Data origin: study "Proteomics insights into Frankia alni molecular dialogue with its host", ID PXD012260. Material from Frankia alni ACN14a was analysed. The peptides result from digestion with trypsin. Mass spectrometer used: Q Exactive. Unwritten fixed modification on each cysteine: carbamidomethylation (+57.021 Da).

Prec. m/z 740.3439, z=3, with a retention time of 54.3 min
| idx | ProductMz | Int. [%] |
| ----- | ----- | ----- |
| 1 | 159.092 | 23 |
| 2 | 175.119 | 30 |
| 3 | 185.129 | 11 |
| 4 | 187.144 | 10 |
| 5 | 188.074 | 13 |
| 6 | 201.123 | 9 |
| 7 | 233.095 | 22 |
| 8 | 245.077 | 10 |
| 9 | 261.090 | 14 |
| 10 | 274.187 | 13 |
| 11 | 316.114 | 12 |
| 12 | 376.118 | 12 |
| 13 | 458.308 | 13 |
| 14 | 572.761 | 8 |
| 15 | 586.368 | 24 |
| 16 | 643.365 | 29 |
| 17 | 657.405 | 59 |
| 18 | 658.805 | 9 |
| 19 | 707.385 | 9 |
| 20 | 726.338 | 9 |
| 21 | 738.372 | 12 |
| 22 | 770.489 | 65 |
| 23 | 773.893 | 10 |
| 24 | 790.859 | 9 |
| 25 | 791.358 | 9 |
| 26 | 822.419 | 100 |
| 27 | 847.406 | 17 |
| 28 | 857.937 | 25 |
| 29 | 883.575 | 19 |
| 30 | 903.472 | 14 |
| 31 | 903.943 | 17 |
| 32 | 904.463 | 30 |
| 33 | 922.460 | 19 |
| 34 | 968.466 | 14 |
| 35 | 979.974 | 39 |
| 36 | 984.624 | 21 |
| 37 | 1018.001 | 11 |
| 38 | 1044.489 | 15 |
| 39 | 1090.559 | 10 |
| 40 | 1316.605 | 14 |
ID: MEDEAPAWFEAALDSRPQR
Confidence: secure, 99%
Modifications: none
Elemental formula: C96H143N27O32S
Monoisotopic mass: 2218.0113 Da
Share of listed intensity explained: 47%
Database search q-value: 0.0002
Protein: Epoxide hydrolase (FRAAL0502, Q0RTC4)
Location: 1-19
Order not shown by the fragments: W8-D14, S15-Q18
Identified fragments: 822.419: y14++, 979.974: y17++, 175.119: y1+, 643.365: y5+, 857.937: y15++, 159.092: immonium W, 233.095: a2+, 922.460: y16++, 1044.489: y18++, 261.090: b2+, 738.372: y12++, 376.118: b3+, 316.114: internal-DEA, 185.129: internal-AL, 245.077: internal-ED, 773.893: y13++